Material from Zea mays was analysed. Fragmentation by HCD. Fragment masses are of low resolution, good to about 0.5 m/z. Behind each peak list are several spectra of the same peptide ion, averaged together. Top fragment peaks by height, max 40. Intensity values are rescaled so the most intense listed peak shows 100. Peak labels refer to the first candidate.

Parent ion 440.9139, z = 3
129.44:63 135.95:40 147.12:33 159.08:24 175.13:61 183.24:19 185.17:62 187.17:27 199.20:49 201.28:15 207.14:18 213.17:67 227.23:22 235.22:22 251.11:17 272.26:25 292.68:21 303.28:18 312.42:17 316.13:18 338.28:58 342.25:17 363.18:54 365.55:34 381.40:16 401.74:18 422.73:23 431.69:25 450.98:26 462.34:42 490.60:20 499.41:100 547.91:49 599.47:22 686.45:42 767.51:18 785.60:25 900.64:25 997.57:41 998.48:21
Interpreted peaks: 499.41: y9^2, 175.13: y1, 363.18: y3, 199.20: a2, 547.91: y10^2, 462.34: y4, 686.45: y6, 997.57: y9, 365.55: y10^3, 450.98: y8^2, 900.64: y8, 785.60: y7, 227.23: b2, 599.47: y5, 998.48: y9 isotope, 767.51: y7-H2O
ID: LLPPDVSHVSTR [secure]
Modifications: none; Share of listed intensity explained: 48%; Cleavages seen: 9 of 11; Order taken from the database: S10-T11